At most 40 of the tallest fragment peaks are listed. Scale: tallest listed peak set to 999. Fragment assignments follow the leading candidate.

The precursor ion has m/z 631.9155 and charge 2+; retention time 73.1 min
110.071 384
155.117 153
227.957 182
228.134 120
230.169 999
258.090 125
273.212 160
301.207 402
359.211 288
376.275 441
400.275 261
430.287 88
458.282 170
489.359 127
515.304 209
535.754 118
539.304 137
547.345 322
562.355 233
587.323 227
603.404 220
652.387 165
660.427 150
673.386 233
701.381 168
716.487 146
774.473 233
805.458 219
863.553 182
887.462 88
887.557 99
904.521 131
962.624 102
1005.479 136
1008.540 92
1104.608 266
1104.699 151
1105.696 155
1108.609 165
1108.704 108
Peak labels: 376.28 = y1, 489.36 = y2, 603.40 = y3, 716.49 = y4, 863.55 = y5, 962.62 = y6, 301.21 = b1, 400.28 = b2, 547.35 = b3, 660.43 = b4, 774.47 = b5, 887.56 = b6, 273.21 = a1, 230.17 = whole tag
ID: [+229.1629]-AVFINLK[+229.1629] (confidence 0.99)
PTMs: a TMT 6/10/11-plex tag on the N-terminus and a TMT 6/10/11-plex tag on K7
Calculated monoisotopic mass: 1261.8164 Da
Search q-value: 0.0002
Order not shown by the fragments: none

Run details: Source species: Drosophila melanogaster. Sample details: material: embryos; time: 18-24 h after egg laying; extract: anti-HA immunoprecipitation; mixed conditions: BRWD3-HA IP and Oregon-R control IP, 3 replicates each. The protein sample was treated with trypsin for digestion. Instrument: Orbitrap Fusion; fragmentation: HCD.